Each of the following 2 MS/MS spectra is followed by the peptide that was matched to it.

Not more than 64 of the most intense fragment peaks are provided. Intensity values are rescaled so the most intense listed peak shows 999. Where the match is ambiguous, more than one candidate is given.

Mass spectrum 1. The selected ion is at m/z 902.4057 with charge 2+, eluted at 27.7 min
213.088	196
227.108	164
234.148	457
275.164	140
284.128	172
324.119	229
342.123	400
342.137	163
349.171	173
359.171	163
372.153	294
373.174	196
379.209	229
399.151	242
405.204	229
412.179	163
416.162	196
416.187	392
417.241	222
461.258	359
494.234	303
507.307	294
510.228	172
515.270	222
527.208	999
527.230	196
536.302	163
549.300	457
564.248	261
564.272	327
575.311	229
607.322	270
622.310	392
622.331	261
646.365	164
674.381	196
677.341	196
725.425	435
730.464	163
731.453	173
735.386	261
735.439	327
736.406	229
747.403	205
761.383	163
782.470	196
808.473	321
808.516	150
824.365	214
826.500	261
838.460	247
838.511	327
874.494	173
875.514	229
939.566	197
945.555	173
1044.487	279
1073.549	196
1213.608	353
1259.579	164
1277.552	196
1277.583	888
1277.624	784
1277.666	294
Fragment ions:
213.09	b2
234.15	y2
324.12	b3-H2O
349.17	y3
399.15	b4
527.21	b5
564.27	y6
677.34	y7
1213.61	y13-CH4SO
1259.58	y13-H2O
1277.62	y13
What it could be: {"DPEGQPGGELM[Oxidation]LGGTDSK": "fairly high"}
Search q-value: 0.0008
Precursor neutral mass: 1802.797 Da

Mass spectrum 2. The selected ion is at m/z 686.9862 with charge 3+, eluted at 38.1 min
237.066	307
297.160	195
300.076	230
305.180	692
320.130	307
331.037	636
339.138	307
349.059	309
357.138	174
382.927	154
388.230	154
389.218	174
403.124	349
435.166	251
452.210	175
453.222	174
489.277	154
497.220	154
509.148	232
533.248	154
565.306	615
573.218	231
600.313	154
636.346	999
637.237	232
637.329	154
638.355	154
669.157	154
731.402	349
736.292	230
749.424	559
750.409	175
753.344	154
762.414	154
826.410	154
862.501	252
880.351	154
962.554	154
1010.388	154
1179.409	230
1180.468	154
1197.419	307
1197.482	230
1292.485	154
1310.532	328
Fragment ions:
305.18	y3
452.21	y4
489.28	y9(2+)
565.31	y5
636.35	y6
731.40	y7-H2O
749.42	y7
862.50	y8
880.35	b8
1179.41	b11-H2O
1197.42	b11
1310.53	b12
What it could be: {"ADC[Carbamidomethyl]TITM[Oxidation]ADSDLLALM[Oxidation]TGK": "fairly high"}
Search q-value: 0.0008
Precursor neutral mass: 2057.937 Da

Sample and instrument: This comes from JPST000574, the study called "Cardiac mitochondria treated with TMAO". The sample under study is from Mus musculus. The study asks whether trimethylamine N-oxide (TMAO), elevated when brown adipose tissue fails in heart failure, impairs cardiac mitochondria. Cardiac mitochondrial fractions from wild-type mice infused with TMAO or PBS were separated by SDS-PAGE; each lane was cut into 7 gel sections and each section digested and injected in duplicate. The sample: run type: fraction series; material: cardiac mitochondria; extract: SDS-PAGE in-gel tryptic digest. Protein cleavage by trypsin. The data come from TripleTOF 5600.